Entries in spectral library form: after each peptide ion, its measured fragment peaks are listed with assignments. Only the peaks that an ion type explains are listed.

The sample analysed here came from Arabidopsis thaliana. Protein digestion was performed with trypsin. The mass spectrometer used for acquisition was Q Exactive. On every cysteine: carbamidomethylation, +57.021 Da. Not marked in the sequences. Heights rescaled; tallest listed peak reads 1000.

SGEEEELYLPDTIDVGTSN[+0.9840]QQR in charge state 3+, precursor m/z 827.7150
1) 791.366|1000 = y7
2) 431.236|845 = y3
3) 1005.461|523 = y9
4) 542.247|391 = internal-PDTID
5) 890.434|322 = y8
6) 774.324|278 = b7
7) 314.134|270 = internal-PDT
8) 213.087|269 = internal-PD
9) 633.298|231 = y5
10) 546.264|230 = y4
11) 175.119|205 = y1
12) 734.345|202 = y6
13) 773.355|182 = y7-H2O
14) 296.124|172 = internal-PDT-H2O
15) 937.380|171 = b8
16) 259.091|146 = internal-EE
17) 661.224|126 = b6
18) 241.082|107 = internal-EE-H2O
19) 987.447|88 = y9-H2O
20) 403.145|73 = b4
21) 872.430|73 = y8-H2O
22) 1050.474|67 = b9
23) 388.135|66 = internal-EEE
24) 274.102|49 = b3
25) 643.221|48 = b6-H2O
26) 756.304|47 = b7-H2O
27) 185.092|46 = internal-PD-CO
28) 215.140|46 = internal-TI
29) 303.176|45 = y2
30) 514.183|45 = b5-H2O
31) 243.133|44 = internal-EL
32) 529.240|42 = y4-NH3
33) 1118.540|39 = y10
34) 187.144|39 = internal-TI-CO
35) 286.148|20 = y2-NH3
36) 427.219|19 = internal-LPDT
37) 385.135|19 = b4-H2O
38) 217.083|19 = internal-DT
39) 919.365|19 = b8-H2O
40) 372.178|19 = internal-EEL
Estimated confidence: fairly confident